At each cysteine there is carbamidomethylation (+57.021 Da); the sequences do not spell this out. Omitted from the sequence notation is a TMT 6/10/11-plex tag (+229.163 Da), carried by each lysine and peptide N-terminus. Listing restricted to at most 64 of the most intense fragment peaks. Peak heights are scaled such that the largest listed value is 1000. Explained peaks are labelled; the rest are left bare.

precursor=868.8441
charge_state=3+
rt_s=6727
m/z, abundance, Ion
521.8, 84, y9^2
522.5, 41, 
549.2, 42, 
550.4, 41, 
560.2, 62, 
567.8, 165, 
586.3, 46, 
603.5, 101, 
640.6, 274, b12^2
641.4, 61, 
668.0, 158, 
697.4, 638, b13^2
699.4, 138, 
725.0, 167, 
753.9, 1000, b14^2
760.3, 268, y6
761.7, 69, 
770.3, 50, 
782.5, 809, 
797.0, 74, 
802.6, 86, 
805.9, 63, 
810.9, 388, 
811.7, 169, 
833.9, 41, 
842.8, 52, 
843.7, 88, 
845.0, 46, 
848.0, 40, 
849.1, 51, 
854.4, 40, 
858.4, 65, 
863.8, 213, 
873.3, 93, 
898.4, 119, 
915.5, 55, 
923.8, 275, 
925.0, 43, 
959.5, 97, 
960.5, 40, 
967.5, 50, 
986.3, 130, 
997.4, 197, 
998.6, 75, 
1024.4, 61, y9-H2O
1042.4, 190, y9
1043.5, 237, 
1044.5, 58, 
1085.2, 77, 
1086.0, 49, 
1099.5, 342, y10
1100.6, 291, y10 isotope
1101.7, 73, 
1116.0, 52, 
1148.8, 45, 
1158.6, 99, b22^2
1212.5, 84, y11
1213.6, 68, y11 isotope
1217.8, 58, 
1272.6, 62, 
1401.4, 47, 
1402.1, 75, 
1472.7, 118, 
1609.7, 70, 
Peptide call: ARPTGGVGAVALLIGPNAPLIFDR
Estimated probability: 50%

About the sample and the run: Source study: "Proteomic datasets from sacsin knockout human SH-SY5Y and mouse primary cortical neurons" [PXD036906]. The sample was prepared from Mus musculus. Protease for the digest: trypsin. The technique used to fragment the peptides was CID. MS2 resolution: low (0.5 m/z tolerance).